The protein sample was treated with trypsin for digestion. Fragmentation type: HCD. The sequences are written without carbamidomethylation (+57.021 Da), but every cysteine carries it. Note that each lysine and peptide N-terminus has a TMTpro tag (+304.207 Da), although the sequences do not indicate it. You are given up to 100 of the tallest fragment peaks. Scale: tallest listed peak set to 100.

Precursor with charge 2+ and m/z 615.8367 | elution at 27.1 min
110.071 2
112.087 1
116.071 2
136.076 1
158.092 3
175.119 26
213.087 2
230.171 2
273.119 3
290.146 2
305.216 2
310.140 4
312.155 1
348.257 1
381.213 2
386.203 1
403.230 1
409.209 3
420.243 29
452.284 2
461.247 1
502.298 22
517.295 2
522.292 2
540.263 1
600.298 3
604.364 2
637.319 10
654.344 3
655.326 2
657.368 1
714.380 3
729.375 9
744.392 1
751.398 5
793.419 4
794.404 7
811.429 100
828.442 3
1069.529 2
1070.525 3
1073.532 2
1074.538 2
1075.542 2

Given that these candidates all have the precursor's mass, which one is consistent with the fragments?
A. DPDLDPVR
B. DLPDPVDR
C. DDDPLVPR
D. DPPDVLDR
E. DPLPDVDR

The answer is D, DPPDVLDR. b and y ions matched: 5 for A, 4 for B, 3 for C, 10 for D and 6 for E.

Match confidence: firm
Ions assigned:
112.09 → imm(R-NH3)
158.09 → y1-NH3
175.12 → y1
213.09 → internal PD
273.12 → y2-NH3
290.15 → y2
305.22 → intact tag
310.14 → internal PPD
312.16 → internal PDV
386.20 → y3-NH3
403.23 → y3
409.21 → internal PPDV
420.24 → b1
502.30 → y4
517.30 → b2
522.29 → internal PPDVL
540.26 → internal PDVLD
600.30 → y5-NH3
637.32 → internal PPDVLD
714.38 → y6
729.38 → b4
793.42 → y7-H2O
794.40 → y7-NH3
811.43 → y7
828.44 → b5